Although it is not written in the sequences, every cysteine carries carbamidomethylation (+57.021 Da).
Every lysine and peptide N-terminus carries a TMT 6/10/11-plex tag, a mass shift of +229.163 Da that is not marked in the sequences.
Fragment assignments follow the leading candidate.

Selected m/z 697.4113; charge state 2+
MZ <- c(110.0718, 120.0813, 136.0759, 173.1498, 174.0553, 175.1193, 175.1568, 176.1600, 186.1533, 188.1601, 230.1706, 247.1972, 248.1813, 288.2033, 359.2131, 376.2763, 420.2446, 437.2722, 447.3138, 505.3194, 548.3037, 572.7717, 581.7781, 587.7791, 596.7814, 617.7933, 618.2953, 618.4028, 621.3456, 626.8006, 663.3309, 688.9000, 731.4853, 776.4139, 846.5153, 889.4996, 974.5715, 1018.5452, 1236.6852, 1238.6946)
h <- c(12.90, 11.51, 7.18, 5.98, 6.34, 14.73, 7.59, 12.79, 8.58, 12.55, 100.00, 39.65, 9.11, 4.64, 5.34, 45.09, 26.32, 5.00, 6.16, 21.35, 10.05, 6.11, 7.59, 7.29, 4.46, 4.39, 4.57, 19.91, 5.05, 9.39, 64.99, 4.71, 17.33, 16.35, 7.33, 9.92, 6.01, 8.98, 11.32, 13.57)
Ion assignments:
m/z 376.2763: y1+ +K
m/z 505.3194: y2+ +E
m/z 618.4028: y3+ +L
m/z 731.4853: y4+ +I
m/z 846.5153: y5+ +D
m/z 974.5715: y6+ +Q
m/z 420.2446: b1+ +W(kyn)
m/z 548.3037: b2+ +Q
m/z 663.3309: b3+ +D
m/z 776.4139: b4+ +I
m/z 889.4996: b5+ +L
m/z 1018.5452: b6+ +E
m/z 688.9000: precursor-NH3++
m/z 230.1706: cleaved tag
Putative peptide: W(kyn)QDILEK
ID confidence: 0.85
Not ruled out: none of these [0.15]
Mods: oxidation to kynurenine on W1; Formula: C58[13C]8H106N12[15N]2O18; Theoretical neutral mass: 1392.8019 Da; Precursor mass error: +4.4 ppm; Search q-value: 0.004; Order taken from the database: none

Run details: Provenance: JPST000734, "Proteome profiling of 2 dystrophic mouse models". Sampled organism(s): Mus musculus. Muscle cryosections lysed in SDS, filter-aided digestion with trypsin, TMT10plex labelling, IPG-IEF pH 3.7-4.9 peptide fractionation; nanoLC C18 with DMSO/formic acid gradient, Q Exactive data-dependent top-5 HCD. Recorded for this sample: strain: C57BL/6 background; material: tibialis anterior muscle; health: mixed: healthy and Duchenne muscular dystrophy models; time: 80 weeks of age; multiplexed genotypes: wild type, mdx, mdx52 (3 mice each); fraction: IEF fraction 45. Enzymatic digestion was performed using trypsin. Spectra from Q Exactive, fragmentation method HCD.